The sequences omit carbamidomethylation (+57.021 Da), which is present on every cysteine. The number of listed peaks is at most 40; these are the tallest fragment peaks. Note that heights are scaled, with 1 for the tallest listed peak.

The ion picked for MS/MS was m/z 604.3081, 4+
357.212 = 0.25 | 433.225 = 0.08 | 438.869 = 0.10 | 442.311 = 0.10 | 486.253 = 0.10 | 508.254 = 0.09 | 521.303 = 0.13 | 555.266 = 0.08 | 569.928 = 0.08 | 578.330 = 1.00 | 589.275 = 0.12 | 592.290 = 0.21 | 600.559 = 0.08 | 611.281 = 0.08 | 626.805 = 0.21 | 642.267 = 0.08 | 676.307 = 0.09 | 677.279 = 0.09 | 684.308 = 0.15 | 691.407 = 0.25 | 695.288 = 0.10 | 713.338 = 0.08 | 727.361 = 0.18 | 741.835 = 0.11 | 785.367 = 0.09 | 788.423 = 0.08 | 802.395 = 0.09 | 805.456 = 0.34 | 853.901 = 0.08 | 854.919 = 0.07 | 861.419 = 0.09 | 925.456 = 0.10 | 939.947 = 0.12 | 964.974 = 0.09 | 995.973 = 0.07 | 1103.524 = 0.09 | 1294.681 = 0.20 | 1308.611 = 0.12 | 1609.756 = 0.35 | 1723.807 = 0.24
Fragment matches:
m/z 357.21: b3
m/z 486.25: b4
m/z 521.30: y4
m/z 555.27: b5-H2O
m/z 578.33: y5
m/z 611.28: b10-H2O 2+
m/z 684.31: b11 2+
m/z 691.41: y6
m/z 785.37: b7-NH3
m/z 788.42: y7-NH3
m/z 802.40: b7
m/z 805.46: y7
m/z 853.90: b14-NH3 2+
m/z 964.97: y16 2+
m/z 995.97: b17-NH3 2+
m/z 1294.68: y11-H2O
m/z 1609.76: b13
m/z 1723.81: b14
Peptide: KIN[+0.9840]ESTQNWHQLENIGNFIK
Confidence: 0.85
Runners-up: none
Elemental formula: C107H164N30O34
Calculated mass: 2413.2026 Da
Precursor mass error: +0.3 ppm
Share of listed intensity explained: 60%
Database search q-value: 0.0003
From protein: Calponin-1 (CNN1, P51911)
Location: 74-93
Observed mass: 2413.203 Da
Order not shown by the fragments: K1-N3, S5-Q7, N8-Q11, L12-E13, N17-K20

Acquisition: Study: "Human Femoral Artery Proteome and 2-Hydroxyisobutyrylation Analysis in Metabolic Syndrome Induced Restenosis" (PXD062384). The material is from Homo sapiens. The sample was digested using trypsin. Instrument of acquisition: timsTOF Pro. Note that fragments of known charge are reported as if singly charged.